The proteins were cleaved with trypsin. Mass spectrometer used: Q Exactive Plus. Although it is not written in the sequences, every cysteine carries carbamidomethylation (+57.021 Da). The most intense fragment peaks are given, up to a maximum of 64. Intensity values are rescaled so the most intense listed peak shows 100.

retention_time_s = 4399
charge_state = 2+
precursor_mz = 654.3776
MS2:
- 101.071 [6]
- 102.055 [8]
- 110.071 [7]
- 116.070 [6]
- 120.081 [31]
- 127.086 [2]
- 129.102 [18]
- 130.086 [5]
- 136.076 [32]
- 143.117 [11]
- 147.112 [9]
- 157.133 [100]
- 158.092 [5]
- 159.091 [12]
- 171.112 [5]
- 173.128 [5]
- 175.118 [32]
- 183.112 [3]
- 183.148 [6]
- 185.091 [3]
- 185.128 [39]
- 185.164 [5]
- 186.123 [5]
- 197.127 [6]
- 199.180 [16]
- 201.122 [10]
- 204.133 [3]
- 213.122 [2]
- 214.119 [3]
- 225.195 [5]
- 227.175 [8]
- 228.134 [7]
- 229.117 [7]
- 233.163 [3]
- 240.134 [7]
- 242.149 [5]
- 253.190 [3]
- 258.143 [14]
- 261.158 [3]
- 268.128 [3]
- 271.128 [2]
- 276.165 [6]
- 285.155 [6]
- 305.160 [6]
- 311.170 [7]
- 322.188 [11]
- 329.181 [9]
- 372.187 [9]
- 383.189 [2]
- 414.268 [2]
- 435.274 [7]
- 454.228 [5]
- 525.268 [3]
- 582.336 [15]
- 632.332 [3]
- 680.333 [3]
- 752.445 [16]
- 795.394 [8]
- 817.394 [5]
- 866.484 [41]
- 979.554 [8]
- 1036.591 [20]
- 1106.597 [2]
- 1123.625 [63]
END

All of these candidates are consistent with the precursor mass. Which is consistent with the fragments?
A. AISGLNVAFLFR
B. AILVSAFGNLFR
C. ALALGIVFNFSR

Chosen: A (AISGLNVAFLFR).

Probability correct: 0.99
Labelled peaks: 175.118 [y_1] | 322.188 [y_2] | 435.274 [y_3] | 582.336 [y_4] | 752.445 [y_6] | 866.484 [y_7] | 1036.591 [y_9] | 1123.625 [y_10] | 185.128 [b_2] | 329.181 [b_4] | 158.092 [y_1-17] | 305.160 [y_2-17] | 1106.597 [y_10-17] | 311.170 [b_4-18] | 157.133 [a_2] | 143.117 [int(GL-28)] | 171.112 [int(GL)] | 173.128 [int(IS-28)] | 183.112 [int(IS-18)] | 186.123 [int(NV-28)] | 201.122 [int(IS)] | 214.119 [int(NV)] | 228.134 [int(LN)] | 233.163 [int(FL-28)] | 240.134 [int(ISG-18)] | 258.143 [int(ISG)] | 261.158 [int(FL)] | 285.155 [int(GLN)] | 372.187 [int(SGLN)] | 120.081 [imm(F)]